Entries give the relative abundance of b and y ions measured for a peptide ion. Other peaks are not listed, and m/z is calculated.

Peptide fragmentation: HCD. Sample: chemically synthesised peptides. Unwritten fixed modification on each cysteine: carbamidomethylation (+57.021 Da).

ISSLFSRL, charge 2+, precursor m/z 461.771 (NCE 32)
132.102 = 4.0 y1;
201.123 = 22.0 b2;
261.655 = 1.0 y4²⁺;
288.155 = 4.0 b3;
288.203 = 2.0 y2;
375.235 = 16.0 y3;
522.303 = 62.0 y4;
635.388 = 20.0 y5;
722.420 = 83.0 y6;
791.441 = 9.0 b7;
809.452 = 100.0 y7

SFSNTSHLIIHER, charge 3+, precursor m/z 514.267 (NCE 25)
235.108 = 10.0 b2;
441.220 = 3.0 y3;
459.269 = 2.0 y7²⁺;
502.785 = 3.0 y8²⁺;
553.309 = 4.0 y9²⁺;
554.305 = 4.0 y4;
610.331 = 8.0 y10²⁺;
653.847 = 100.0 y11²⁺;
667.389 = 3.0 y5;
727.381 = 4.0 y12²⁺;
780.473 = 2.0 y6

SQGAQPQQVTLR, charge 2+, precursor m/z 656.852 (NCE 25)
175.119 = 3.0 y1;
216.098 = 21.0 b2;
273.119 = 9.0 b3;
288.203 = 2.0 y2;
344.156 = 16.0 b4;
389.251 = 10.0 y3;
421.248 = 5.0 y7²⁺;
472.215 = 26.0 b5;
485.277 = 4.0 y8²⁺;
488.319 = 5.0 y4;
549.307 = 6.0 y10²⁺;
613.336 = 2.0 y11²⁺;
616.378 = 3.0 y5;
697.326 = 1.0 b7;
744.436 = 2.0 y6;
825.385 = 2.0 b8;
841.489 = 100.0 y7;
924.453 = 4.0 b9;
969.548 = 17.0 y8;
1040.585 = 4.0 y9;
1097.606 = 23.0 y10

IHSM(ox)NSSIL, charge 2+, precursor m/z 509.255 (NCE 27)
132.102 = 95.5 y1;
245.186 = 37.9 y2;
251.150 = 15.1 b2;
300.134 = 16.7 b5²⁺;
338.182 = 3.0 b3;
343.650 = 16.7 b6²⁺;
387.166 = 12.1 b7²⁺;
443.708 = 1.5 b8²⁺;
485.218 = 6.1 b4;
599.261 = 36.4 b5;
686.293 = 24.2 b6;
773.325 = 100.0 b7;
886.409 = 54.5 b8

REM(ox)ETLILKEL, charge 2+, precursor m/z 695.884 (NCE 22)
261.145 = 5.0 y2;
389.239 = 17.0 y3;
445.226 = 5.0 b7²⁺;
501.768 = 3.0 b8²⁺;
502.324 = 9.0 y4;
565.816 = 9.0 b9²⁺;
630.337 = 100.0 b10²⁺;
776.361 = 7.0 b6;
889.445 = 36.0 b7;
1002.529 = 57.0 b8;
1130.624 = 12.0 b9

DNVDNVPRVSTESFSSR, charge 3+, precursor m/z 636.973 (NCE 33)
175.119 = 5.0 y1;
230.077 = 54.0 b2;
329.146 = 8.0 b3;
349.183 = 3.0 y3;
444.173 = 1.0 b4;
496.251 = 3.0 y4;
578.291 = 3.0 y10²⁺;
583.283 = 12.0 y5;
626.818 = 75.0 y11²⁺;
657.284 = 2.0 b6;
676.352 = 16.0 y12²⁺;
712.326 = 4.0 y6;
733.373 = 66.0 y13²⁺;
790.887 = 100.0 y14²⁺;
813.374 = 4.0 y7;
840.421 = 45.0 y15²⁺;
900.406 = 5.0 y8;
999.474 = 4.0 y9

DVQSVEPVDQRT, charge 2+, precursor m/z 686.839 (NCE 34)
120.066 = 5.0 y1;
215.103 = 17.0 b2;
276.167 = 5.0 y2;
343.161 = 13.0 b3;
358.190 = 6.0 y6²⁺;
404.225 = 78.0 y3;
430.193 = 10.0 b4;
519.252 = 9.0 y4;
618.321 = 3.0 y5;
715.373 = 100.0 y6;
844.416 = 57.0 y7;
943.484 = 26.0 y8;
1030.516 = 33.0 y9;
1158.575 = 3.0 y10